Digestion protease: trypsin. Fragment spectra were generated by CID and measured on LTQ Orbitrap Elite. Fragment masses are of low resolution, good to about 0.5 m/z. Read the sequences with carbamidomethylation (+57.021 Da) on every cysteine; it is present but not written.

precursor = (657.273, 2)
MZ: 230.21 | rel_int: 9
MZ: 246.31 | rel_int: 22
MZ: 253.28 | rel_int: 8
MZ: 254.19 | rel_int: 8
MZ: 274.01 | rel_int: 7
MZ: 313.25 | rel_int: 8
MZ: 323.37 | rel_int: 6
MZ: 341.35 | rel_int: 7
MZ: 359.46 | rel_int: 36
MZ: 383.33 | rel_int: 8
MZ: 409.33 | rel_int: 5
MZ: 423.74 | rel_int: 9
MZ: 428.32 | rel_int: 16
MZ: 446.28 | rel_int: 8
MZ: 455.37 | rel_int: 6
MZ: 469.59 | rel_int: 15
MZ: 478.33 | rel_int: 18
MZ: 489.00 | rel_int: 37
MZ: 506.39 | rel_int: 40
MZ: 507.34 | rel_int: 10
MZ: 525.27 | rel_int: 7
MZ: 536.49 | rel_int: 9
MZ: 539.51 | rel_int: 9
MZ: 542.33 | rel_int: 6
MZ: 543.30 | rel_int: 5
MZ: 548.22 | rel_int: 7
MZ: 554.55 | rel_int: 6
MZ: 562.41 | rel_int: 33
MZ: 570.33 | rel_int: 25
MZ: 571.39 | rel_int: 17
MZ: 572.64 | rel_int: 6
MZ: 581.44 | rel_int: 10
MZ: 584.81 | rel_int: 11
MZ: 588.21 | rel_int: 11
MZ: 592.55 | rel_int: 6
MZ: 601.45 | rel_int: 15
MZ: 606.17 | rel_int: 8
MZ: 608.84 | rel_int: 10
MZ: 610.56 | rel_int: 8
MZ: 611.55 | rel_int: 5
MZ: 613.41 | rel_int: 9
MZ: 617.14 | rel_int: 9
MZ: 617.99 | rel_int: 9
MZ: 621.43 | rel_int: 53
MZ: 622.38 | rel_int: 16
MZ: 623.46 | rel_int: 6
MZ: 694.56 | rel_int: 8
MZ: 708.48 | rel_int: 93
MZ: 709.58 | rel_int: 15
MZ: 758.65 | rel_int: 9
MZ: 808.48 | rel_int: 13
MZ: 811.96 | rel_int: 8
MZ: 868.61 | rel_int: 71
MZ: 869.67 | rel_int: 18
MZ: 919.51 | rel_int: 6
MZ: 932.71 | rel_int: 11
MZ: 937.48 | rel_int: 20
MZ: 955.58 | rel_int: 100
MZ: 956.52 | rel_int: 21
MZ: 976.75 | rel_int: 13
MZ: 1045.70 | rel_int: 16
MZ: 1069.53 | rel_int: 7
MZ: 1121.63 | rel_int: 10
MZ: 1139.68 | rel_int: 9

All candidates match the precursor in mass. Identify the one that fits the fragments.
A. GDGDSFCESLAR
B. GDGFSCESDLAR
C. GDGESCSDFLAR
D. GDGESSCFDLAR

C
Ion types: b and y; matched: 9 for A, 9 for B, 15 for C and 11 for D.

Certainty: 99%
Labelled peaks: 230.21 -> b3+, 246.31 -> y2+, 359.46 -> y3+, 428.32 -> b5-H2O+, 446.28 -> b5+, 478.33 -> y8++, 506.39 -> y4+, 507.34 -> y4+ 13C, 562.41 -> y10-H2O++, 588.21 -> b6-H2O+, 606.17 -> b6+, 621.43 -> y5+, 622.38 -> y5+ 13C, 708.48 -> y6+, 709.58 -> y6+ 13C, 808.48 -> b8+, 868.61 -> y7+, 869.67 -> y7+ 13C, 937.48 -> b9-H2O+, 955.58 -> y8+, 956.52 -> y8+ 13C, 1121.63 -> b11-H2O+, 1139.68 -> b11+